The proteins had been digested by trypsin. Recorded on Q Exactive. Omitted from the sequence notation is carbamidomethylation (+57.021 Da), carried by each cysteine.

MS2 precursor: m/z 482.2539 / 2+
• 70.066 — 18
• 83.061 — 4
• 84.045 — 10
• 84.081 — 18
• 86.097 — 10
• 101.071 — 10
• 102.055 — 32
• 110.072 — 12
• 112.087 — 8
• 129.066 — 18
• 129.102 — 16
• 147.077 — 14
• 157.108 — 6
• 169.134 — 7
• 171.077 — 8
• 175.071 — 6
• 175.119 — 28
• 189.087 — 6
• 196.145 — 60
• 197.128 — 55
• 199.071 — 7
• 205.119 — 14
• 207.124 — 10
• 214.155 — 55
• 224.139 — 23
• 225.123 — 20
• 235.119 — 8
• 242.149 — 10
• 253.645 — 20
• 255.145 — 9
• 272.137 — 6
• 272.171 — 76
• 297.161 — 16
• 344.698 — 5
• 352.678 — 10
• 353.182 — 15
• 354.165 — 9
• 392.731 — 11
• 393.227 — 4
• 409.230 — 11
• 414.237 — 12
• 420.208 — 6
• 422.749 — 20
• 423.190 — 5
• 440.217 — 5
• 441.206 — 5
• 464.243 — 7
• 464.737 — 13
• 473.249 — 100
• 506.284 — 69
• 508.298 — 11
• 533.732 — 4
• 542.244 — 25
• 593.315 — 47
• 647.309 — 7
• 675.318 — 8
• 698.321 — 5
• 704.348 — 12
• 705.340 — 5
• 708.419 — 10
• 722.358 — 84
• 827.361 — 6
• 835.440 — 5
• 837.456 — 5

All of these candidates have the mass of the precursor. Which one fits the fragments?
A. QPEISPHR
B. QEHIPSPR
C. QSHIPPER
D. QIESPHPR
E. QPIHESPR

Choose D, QIESPHPR. How many b and y ions does each candidate match? 3 for A, 3 for B, 2 for C, 10 for D and 3 for E.

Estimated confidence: almost certain
Fragment annotation:
m/z 473.249: parent-H2O 2+
m/z 722.358: y6
m/z 272.171: y2
m/z 506.284: y4
m/z 214.155: a2
m/z 593.315: y5
m/z 102.055: E immonium
m/z 175.119: y1
m/z 224.139: b2-H2O
m/z 225.123: b2-NH3
m/z 253.645: y4 2+
m/z 70.066: P immonium
m/z 297.161: y5 2+
m/z 353.182: b3-H2O
m/z 110.072: H immonium
m/z 704.348: y6-H2O
m/z 409.230: y3
m/z 84.045: E-H2O immonium
m/z 242.149: b2
m/z 207.124: internal PH-CO
m/z 352.678: y6-H2O 2+
m/z 101.071: a1
m/z 86.097: L/I immonium
m/z 354.165: b3-NH3
m/z 255.145: y2-NH3
m/z 235.119: internal PH
m/z 112.087: R-NH3 immonium
m/z 157.108: y1-H2O
m/z 440.217: b4-H2O
m/z 835.440: y7